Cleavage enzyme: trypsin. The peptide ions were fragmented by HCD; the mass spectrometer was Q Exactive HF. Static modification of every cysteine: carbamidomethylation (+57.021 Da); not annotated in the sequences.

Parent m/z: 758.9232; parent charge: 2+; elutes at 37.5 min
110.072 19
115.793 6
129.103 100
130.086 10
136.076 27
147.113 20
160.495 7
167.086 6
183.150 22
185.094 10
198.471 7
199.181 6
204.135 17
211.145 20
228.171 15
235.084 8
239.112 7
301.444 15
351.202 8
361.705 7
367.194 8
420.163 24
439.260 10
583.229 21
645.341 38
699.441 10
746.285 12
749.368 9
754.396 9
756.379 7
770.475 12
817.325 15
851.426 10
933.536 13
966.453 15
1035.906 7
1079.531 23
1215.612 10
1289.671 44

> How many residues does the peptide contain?
The peptide is 13 residues long.

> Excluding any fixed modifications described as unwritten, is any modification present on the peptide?
None.

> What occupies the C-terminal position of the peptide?
Lysine, written K.

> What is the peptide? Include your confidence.
VKPLLDQNELYGK
Estimated probability: 0.99

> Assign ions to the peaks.
y1 +K 147.11 | y2 +G 204.14 | y3 +Y 367.19 | y7 851.43 | y8 +D 966.45 | y9 +L 1079.53 | y11 +PL 1289.67 | y11 2+ 645.34 | b2 +VK 228.17 | y1-H2O 129.10 | y1-NH3 130.09 | b2-NH3 211.15 | immonium Y 136.08